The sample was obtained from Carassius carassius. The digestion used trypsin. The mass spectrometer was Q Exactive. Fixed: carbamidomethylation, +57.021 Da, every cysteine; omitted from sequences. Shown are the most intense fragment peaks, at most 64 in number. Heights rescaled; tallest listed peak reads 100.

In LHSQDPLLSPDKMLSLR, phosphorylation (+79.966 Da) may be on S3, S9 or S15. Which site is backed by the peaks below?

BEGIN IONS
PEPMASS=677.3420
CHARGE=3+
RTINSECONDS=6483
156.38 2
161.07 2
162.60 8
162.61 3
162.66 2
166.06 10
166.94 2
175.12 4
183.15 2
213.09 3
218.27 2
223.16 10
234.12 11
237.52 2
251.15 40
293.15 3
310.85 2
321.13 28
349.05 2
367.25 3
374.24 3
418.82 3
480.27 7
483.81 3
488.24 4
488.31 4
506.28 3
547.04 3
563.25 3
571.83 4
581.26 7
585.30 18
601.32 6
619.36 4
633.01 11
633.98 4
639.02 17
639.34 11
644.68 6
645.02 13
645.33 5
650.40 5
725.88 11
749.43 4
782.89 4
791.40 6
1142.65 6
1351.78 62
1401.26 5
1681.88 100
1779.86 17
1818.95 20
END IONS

The position is S9, as in LHSQDPLLS(ph)PDKMLSLR. A modification at S9 accounts for b5 at 581.26, y13++ at 782.89 and b7 at 791.40, whereas one at S3 does not. For y8++ at 480.27, y4 at 488.31 and y5 at 619.36, S9 gives a match and placement on S15 gives none.

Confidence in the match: 0.99
Fragment ions: 175.12 y1, 488.31 y4, 619.36 y5, 374.24 y6++, 480.27 y8++, 782.89 y13++, 1779.86 y15, 251.15 b2, 581.26 b5, 791.40 b7, 1351.78 y12-H3PO4, 1681.88 y15-H3PO4, 1818.95 y16-H3PO4, 563.25 b5-H2O, 223.16 a2, 644.68 p-H3PO4+++, 213.09 internal DP, 645.02 p-H3PO4+++ 13C